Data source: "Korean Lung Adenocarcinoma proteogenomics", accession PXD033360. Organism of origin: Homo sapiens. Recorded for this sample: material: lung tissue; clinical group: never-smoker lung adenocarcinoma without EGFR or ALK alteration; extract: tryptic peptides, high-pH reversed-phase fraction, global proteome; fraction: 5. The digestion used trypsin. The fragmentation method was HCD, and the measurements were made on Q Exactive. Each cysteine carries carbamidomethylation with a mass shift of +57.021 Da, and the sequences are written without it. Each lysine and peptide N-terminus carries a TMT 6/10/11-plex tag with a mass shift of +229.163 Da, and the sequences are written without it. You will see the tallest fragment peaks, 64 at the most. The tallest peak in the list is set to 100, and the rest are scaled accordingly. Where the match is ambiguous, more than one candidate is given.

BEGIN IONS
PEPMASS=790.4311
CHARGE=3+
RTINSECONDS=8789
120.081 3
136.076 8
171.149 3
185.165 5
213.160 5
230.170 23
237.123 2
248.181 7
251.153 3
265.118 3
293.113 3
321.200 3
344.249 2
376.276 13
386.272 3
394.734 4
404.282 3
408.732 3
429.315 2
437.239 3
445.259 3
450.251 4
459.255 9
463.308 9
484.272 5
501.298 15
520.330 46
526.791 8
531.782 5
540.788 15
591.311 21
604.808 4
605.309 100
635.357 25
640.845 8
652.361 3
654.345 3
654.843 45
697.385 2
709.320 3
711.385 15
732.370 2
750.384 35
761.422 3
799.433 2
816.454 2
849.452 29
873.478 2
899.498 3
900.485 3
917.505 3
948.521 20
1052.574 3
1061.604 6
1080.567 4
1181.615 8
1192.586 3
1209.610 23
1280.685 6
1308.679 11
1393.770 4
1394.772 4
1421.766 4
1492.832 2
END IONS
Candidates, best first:
1. RDPAFTYEVIVVDDGSK (99%)
Mods: only the fixed ones
Theoretical neutral mass: 2368.2680 Da
Precursor error: +1.5 ppm
Intensity explained: 90%
Bond coverage: 15 of 16
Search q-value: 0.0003
From protein: Dolichyl-phosphate beta-glucosyltransferase (ALG5, Q9Y673)
Measured neutral mass: 2368.271 Da
Order not shown by the fragments: A4-F5
Labelled peaks: 120.081 [F immonium], 136.076 [Y immonium], 185.165 [int. VI-CO], 213.160 [int. VI], 230.170 [whole tag], 237.123 [int. TY-CO], 251.153 [b2++], 265.118 [int. TY], 293.113 [int. YE], 376.276 [y1], 386.272 [b1], 408.732 [b5++], 450.251 [b6-H2O++], 459.255 [b6++], 463.308 [y2], 484.272 [b2-NH3], 501.298 [b2], 520.330 [y3], 531.782 [b7-H2O++], 540.788 [b7++], 591.311 [y14+++], 605.309 [b8++], 635.357 [y4], 652.361 [b4-NH3], 654.843 [b9++], 709.320 [int. PAFTYE], 711.385 [b10++], 732.370 [y5-H2O], 750.384 [y5], 799.433 [b5-NH3], 816.454 [b5], 849.452 [y6], 899.498 [b6-H2O], 900.485 [b6-NH3], 917.505 [b6], 948.521 [y7], 1052.574 [a7], 1061.604 [y8], 1080.567 [b7], 1181.615 [a8], 1192.586 [b8-NH3], 1209.610 [b8], 1280.685 [a9], 1308.679 [b9], 1393.770 [a10], 1394.772 [a10 isotope], 1421.766 [b10]